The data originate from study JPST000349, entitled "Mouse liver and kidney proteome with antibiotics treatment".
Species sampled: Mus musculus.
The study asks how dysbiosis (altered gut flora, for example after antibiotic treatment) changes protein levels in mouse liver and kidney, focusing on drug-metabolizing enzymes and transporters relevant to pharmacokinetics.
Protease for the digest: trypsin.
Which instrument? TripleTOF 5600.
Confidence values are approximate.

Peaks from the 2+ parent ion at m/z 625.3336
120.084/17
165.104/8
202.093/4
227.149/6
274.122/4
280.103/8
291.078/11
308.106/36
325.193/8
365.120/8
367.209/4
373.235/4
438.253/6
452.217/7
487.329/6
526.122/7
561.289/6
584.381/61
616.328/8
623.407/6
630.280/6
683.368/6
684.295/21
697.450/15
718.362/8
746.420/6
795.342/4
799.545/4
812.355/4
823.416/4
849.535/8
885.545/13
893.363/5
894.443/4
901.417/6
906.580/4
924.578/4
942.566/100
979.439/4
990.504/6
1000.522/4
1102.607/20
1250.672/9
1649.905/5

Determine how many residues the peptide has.
Length: 11 residues.

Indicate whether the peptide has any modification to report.
Yes, specifically carbamidomethylation on C2.

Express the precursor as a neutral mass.
1248.653 Da; that is (m/z − 1.00728) times 2.

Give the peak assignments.
y4: 487.329
y5: 584.381
y6: 697.450
y8: 885.545
y9: 942.566
y10: 1102.607
b2: 308.106
precursor-H2O++: 616.328
imm F: 120.084

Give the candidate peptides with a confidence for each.
FC[Carbamidomethyl]GSTLPQVIK, probability 99%

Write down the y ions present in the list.
y4, y5, y6, y8, y9 and y10.

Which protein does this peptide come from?
Cubilin (Cubn, Q9JLB4), residues 3112 to 3122.

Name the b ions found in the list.
b2.